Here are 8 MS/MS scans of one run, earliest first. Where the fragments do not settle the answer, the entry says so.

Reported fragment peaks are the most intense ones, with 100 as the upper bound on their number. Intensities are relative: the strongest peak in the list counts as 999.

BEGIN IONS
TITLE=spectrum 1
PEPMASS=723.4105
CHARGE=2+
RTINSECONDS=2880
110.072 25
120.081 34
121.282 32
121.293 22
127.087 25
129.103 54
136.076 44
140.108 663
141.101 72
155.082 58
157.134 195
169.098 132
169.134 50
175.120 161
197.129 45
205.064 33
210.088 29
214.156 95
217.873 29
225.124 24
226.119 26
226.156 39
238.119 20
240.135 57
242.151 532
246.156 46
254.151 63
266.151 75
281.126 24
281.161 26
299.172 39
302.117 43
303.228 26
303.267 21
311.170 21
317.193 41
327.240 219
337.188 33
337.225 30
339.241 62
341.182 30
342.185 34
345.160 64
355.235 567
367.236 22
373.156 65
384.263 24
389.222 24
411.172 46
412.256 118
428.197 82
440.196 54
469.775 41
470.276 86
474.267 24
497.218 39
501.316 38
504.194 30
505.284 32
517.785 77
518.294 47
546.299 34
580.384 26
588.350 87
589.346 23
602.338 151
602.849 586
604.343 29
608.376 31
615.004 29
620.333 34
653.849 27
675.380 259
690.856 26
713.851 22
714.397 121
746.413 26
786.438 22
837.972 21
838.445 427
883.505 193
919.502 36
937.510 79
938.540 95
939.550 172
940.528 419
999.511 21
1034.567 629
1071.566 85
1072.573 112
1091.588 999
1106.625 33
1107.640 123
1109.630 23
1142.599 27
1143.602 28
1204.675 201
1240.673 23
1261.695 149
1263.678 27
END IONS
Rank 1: K(prop)GIGPVYSSK(prop)AAR (confidence 90%)
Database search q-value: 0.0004
From protein: Adenylosuccinate synthetase isozyme 2 (ADSS2, P30520)
Location: 164-176
Annotation: {"127.087": "GP-28 internal", "136.076": "immonium Y", "155.082": "GP internal", "157.134": "a1", "169.134": "PV-28 internal", "175.120": "y1", "197.129": "PV internal", "214.156": "a2", "225.124": "b2-17", "242.151": "b2", "246.156": "y2", "254.151": "GPV internal", "317.193": "y3", "327.240": "a3", "337.225": "b3-18", "355.235": "b3", "367.236": "IGPV internal", "384.263": "a4", "412.256": "b4", "501.316": "y4", "517.785": "y9^2", "546.299": "y10^2", "580.384": "a6", "588.350": "y5", "608.376": "b6", "675.380": "y6", "838.445": "y7", "919.502": "y8-18", "937.510": "y8", "1034.567": "y9", "1091.588": "y10", "1204.675": "y11", "1261.695": "y12"}

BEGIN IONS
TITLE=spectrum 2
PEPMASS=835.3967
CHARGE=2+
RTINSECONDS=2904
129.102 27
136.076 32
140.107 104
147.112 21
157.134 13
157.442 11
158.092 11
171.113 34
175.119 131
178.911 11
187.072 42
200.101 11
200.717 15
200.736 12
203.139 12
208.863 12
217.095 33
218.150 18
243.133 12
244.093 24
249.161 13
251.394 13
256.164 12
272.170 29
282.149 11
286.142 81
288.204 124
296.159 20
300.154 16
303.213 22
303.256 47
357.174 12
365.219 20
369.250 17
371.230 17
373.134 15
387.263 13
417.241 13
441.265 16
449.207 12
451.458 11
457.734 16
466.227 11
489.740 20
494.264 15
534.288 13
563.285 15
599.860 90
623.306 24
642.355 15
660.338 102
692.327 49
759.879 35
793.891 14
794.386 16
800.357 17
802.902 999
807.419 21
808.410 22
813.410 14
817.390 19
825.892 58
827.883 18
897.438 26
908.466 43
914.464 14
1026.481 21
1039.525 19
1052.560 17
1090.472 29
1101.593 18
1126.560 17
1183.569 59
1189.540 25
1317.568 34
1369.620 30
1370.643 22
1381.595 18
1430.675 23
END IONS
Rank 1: LGEGEGSMTK(prop)EEFAK with an M+1 precursor (confidence 40%)
Annotation: {"129.102": "y1-18", "147.112": "y1", "171.113": "b2", "218.150": "y2", "282.149": "b3-18", "300.154": "b3", "357.174": "b4", "365.219": "y3", "494.264": "y4", "623.306": "y5", "807.419": "y6", "825.892": "parent-18^2", "908.466": "y7", "1039.525": "y8", "1126.560": "y9", "1183.569": "y10", "1369.620": "y12"}

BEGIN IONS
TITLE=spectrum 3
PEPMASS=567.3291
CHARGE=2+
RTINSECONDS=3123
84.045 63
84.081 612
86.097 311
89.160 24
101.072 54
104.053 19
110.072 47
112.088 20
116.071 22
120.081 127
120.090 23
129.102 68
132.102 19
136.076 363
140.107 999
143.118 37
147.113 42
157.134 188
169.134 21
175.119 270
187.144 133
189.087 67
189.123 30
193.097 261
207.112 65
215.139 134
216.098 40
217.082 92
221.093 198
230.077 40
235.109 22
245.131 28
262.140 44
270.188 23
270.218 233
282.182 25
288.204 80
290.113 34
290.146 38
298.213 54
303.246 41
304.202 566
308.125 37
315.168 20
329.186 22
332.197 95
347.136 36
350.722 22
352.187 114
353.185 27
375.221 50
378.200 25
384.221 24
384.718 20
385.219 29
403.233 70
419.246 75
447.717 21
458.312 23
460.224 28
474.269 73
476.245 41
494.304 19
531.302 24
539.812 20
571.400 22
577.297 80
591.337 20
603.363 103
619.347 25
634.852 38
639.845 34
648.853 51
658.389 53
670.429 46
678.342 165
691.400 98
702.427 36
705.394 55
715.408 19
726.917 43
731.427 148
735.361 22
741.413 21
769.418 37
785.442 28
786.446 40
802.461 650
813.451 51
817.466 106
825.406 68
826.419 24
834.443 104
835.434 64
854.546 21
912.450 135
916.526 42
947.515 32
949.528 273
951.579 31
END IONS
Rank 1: K(prop)FAQK(prop)MLR (confidence 85%)
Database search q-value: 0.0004
From protein: Large ribosomal subunit protein uL30 (RPL7, P18124)
Location: 36-43
Annotation: {"84.045": "immonium Q-17", "86.097": "immonium L/I", "101.072": "immonium Q", "104.053": "immonium M", "112.088": "immonium R-17", "120.081": "immonium F", "157.134": "a1", "175.119": "y1", "288.204": "y2", "304.202": "a2", "315.168": "b2-17", "332.197": "b2", "385.219": "b3-18", "403.233": "b3", "419.246": "y3", "531.302": "b4", "603.363": "y4", "715.408": "b5", "731.427": "y5", "785.442": "y6-17", "802.461": "y6", "949.528": "y7"}

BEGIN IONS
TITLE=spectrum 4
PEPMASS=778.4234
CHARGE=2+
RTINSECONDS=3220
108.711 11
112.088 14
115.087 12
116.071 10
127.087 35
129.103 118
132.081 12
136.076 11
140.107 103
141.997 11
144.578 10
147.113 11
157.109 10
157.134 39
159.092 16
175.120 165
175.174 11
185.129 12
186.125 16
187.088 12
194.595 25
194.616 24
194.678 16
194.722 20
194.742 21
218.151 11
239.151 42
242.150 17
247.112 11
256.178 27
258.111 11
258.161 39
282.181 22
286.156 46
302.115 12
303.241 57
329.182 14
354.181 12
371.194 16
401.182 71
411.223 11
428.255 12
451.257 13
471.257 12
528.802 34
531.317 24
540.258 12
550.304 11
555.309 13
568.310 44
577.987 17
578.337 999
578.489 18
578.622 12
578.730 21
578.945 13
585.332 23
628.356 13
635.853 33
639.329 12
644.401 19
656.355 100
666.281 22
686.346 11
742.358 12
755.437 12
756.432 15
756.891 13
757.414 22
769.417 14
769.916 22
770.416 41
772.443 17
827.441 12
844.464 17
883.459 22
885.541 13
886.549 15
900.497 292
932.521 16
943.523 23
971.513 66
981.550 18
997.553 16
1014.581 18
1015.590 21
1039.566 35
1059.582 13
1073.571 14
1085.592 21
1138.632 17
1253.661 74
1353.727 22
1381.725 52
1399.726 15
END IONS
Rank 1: VWDVRPFAPK(prop)ER (confidence 90%)
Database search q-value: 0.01
From protein: U5 small nuclear ribonucleoprotein 40 kDa protein (SNRNP40, Q96DI7)
Location: 261-272
Annotation: {"112.088": "immonium R-17", "157.109": "y1-18", "159.092": "immonium W", "175.120": "y1", "256.178": "VR internal", "258.161": "a2", "282.181": "PK(prop) internal", "286.156": "b2", "302.115": "WD internal", "401.182": "b3", "411.223": "PK(prop)E internal", "471.257": "y3-17", "528.802": "y8^2", "568.310": "y4-17", "578.337": "y9^2", "585.332": "y4", "628.356": "a5", "635.853": "y10^2", "639.329": "b5-17", "656.355": "b5", "769.417": "parent-18^2", "769.916": "parent-17^2", "900.497": "y7", "943.523": "a8", "971.513": "b8", "1039.566": "y8-17", "1138.632": "y9-17", "1253.661": "y10-17", "1353.727": "a11", "1381.725": "b11"}

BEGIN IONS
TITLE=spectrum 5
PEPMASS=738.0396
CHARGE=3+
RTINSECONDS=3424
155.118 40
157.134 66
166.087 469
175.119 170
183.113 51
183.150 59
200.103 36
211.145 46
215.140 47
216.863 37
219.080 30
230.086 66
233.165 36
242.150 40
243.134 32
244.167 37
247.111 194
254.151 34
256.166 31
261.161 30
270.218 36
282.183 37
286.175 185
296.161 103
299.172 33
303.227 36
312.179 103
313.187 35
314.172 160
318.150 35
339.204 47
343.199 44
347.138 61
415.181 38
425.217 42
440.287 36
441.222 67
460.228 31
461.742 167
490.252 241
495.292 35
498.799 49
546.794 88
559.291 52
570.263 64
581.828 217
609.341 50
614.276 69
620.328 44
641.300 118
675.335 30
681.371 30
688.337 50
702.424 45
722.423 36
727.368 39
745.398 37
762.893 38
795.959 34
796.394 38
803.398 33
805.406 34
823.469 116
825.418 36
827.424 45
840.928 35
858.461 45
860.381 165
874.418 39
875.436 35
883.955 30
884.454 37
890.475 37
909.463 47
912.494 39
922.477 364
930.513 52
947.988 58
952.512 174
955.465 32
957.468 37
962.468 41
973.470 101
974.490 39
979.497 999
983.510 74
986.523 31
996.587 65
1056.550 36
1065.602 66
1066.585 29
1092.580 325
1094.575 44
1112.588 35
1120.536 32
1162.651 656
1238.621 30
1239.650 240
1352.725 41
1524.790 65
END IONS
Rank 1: VM(ox)AGALEGDIFIGPK(prop)AEEHR (confidence 60%) / VM(ox)AGALEGDLFIGPK(prop)AEEHR (confidence 30%)
The sequence fits with Ile and with Leu.
Annotation, assuming the first: {"175.119": "y1", "183.113": "b2-64", "200.103": "AGA internal", "215.140": "LE-28 internal", "219.080": "M(ox)A internal", "233.165": "IF-28 internal", "242.150": "GAL internal", "243.134": "LE internal", "247.111": "b2", "254.151": "b3-64", "256.166": "K(prop)A internal", "261.161": "IF internal", "282.183": "PK(prop) internal", "296.161": "ALE-18 internal", "312.179": "y2", "313.187": "AGAL internal", "314.172": "ALE internal", "318.150": "b3", "339.204": "GPK(prop) internal", "347.138": "M(ox)AGA internal", "415.181": "LEGD internal", "441.222": "y3", "461.742": "y7^2", "490.252": "y8^2", "495.292": "b6-64", "546.794": "y9^2", "559.291": "b6", "570.263": "y4", "620.328": "y10^2", "641.300": "y5", "688.337": "b7", "762.893": "y13^2", "825.418": "y6", "827.424": "y14^2", "860.381": "b9", "875.436": "y15-17^2", "883.955": "y15^2", "884.454": "y15^2 13C", "922.477": "y7", "947.988": "y17^2", "955.465": "b10-18", "962.468": "y8-17", "973.470": "b10", "979.497": "y8", "983.510": "y18^2", "1092.580": "y9", "1120.536": "b11", "1239.650": "y10", "1352.725": "y11", "1524.790": "y13"}

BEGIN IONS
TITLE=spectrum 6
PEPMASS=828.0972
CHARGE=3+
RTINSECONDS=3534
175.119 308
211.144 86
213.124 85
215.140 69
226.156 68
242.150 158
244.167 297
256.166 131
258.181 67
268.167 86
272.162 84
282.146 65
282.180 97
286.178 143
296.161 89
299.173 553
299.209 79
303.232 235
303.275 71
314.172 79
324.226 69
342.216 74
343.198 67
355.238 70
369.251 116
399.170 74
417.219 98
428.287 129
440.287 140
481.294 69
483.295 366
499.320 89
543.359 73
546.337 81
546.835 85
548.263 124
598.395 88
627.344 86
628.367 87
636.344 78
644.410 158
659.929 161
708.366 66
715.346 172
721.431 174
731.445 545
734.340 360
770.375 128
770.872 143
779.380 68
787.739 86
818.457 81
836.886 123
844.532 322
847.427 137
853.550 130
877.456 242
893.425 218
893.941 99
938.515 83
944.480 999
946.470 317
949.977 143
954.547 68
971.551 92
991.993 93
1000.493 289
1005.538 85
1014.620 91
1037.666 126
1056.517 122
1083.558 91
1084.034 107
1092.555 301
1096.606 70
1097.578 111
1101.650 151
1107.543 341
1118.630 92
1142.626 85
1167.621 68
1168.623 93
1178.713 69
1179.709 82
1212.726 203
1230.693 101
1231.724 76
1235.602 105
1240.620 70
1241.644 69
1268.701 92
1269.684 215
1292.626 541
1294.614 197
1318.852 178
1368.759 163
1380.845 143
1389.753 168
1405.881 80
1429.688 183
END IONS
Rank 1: NK(prop)K(prop)TLLDQHGQYPIWMNQR (confidence 90%)
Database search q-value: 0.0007
From protein: Protein LLP homolog (LLPH, Q9BRT6)
Location: 82-100
Annotation: {"175.119": "y1", "211.144": "PI internal", "215.140": "TL internal", "242.150": "b3^2", "258.181": "K(prop)T-28 internal", "268.167": "K(prop)T-18 internal", "282.146": "b2-17", "286.178": "K(prop)T internal", "299.173": "b2", "369.251": "K(prop)K(prop) internal", "417.219": "y3", "483.295": "b3", "548.263": "y4", "715.346": "y11^2", "734.340": "y5", "770.872": "y12-17^2", "779.380": "y12^2", "836.886": "y13^2", "847.427": "y6", "893.425": "y14^2", "944.480": "y7", "949.977": "y15^2", "991.993": "y16-17^2", "1000.493": "y16^2", "1083.558": "y17-18^2", "1084.034": "y17-17^2", "1092.555": "y17^2", "1107.543": "y8", "1235.602": "y9", "1241.644": "parent^2", "1292.626": "y10", "1429.688": "y11"}

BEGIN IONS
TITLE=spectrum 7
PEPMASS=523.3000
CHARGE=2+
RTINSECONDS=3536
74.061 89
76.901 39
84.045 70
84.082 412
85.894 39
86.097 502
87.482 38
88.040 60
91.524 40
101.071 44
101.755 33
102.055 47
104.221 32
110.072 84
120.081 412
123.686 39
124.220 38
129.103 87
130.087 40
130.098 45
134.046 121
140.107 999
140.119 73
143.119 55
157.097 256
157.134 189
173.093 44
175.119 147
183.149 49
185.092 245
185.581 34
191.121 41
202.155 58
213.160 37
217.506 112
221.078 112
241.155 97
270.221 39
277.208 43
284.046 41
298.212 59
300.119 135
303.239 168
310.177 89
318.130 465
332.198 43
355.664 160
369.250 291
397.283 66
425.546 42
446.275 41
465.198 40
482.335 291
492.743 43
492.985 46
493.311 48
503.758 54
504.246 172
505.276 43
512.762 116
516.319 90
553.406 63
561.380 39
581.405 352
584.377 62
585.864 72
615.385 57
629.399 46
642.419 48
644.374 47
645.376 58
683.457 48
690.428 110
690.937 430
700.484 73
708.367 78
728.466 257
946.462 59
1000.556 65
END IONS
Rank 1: K(prop)K(prop)LVFPSD (confidence 85%)
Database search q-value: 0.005
From protein: Caspase-8 (CASP8, Q14790)
Location: 472-479
Annotation: {"86.097": "immonium L/I", "88.040": "immonium D", "120.081": "immonium F", "134.046": "y1", "157.134": "a1", "221.078": "y2", "300.119": "y3-18", "318.130": "y3", "369.250": "b2", "397.283": "K(prop)LV internal", "465.198": "y4", "482.335": "b3", "553.406": "a4", "581.405": "b4", "728.466": "b5"}

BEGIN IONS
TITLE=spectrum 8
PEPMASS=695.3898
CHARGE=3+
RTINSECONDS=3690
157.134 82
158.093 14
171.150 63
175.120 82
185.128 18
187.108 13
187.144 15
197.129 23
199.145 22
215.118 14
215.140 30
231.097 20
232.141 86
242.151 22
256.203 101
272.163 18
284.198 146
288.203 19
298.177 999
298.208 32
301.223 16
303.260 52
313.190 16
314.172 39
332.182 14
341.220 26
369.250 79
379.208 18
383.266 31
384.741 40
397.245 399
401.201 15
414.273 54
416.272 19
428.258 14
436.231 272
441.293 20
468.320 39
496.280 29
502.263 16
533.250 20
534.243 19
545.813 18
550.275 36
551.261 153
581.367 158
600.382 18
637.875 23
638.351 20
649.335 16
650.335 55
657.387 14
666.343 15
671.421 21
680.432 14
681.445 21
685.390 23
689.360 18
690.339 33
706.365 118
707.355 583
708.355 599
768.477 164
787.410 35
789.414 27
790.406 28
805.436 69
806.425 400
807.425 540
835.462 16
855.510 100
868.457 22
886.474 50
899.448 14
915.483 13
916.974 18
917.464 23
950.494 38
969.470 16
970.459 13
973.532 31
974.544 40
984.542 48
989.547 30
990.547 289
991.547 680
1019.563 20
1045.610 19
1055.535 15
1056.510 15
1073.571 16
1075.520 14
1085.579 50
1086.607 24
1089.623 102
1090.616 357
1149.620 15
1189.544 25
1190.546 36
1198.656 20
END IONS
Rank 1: ALK(prop)EASMVITESPAALQLR (confidence 90%)
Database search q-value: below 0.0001
From protein: Stomatin (STOM, P27105)
Location: 233-251
Annotation: {"157.134": "a2", "158.093": "y1-17", "175.120": "y1", "185.128": "b2", "288.203": "y2", "369.250": "b3", "384.741": "y7^2", "428.258": "y8^2", "600.382": "y5", "638.351": "b6-18", "650.335": "b12-17^2", "671.421": "y6", "707.355": "b13^2", "768.477": "y7", "787.410": "b7", "855.510": "y8", "868.457": "b8-18", "886.474": "b8", "984.542": "y9", "1085.579": "y10"}

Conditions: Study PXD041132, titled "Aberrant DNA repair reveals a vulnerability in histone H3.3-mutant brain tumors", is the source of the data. In terms of species, the sample is from Homo sapiens. Total extracts run on SDS-PAGE; histone and SNAP-H3.3 bands excised, propionylated, trypsin digested, C8 StageTip cleaned; C18 nanoLC 50-min gradient, Q Exactive HF DDA top10. Recorded for this sample: strain: U2OS; material: cells (histone gel bands from total extract). Protease: trypsin. Peptides were fragmented with HCD and the spectra were recorded on Q Exactive HF.